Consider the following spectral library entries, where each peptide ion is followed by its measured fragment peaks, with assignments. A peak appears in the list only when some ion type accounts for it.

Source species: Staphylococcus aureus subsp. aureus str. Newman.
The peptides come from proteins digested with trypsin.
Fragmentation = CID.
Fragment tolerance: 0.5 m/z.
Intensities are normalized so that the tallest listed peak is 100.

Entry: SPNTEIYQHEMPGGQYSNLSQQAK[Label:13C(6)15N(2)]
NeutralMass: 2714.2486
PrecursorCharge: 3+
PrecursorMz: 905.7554
peak_list:
  529.2: 4  # b5
  569.4: 10  # y5
  600.6: 17  # b10^2+
  693.5: 100  # y13^2+
  759.2: 9  # y14^2+
  796.6: 5  # y7
  823.5: 4  # y15^2+
  835.7: 14  # b15^2+
  883.4: 18  # y8 or y16-NH3^2+
  1017.6: 5  # b18^2+
  1037.8: 25  # y18^2+
  1046.6: 15  # y9
  1047.7: 5  # y9 iso1
  1074.0: 7  # b19^2+
  1094.4: 27  # y19^2+
  1158.8: 21  # y20^2+
  1199.6: 4  # b10
  1209.5: 12  # y21^2+
  1266.4: 12  # y22^2+
  1288.7: 7  # y12
  1330.7: 47  # b11
  1331.7: 27  # b11 iso1
  1385.8: 18  # y13
  1386.9: 7  # y13 iso1
Match confidence: very strong, 99%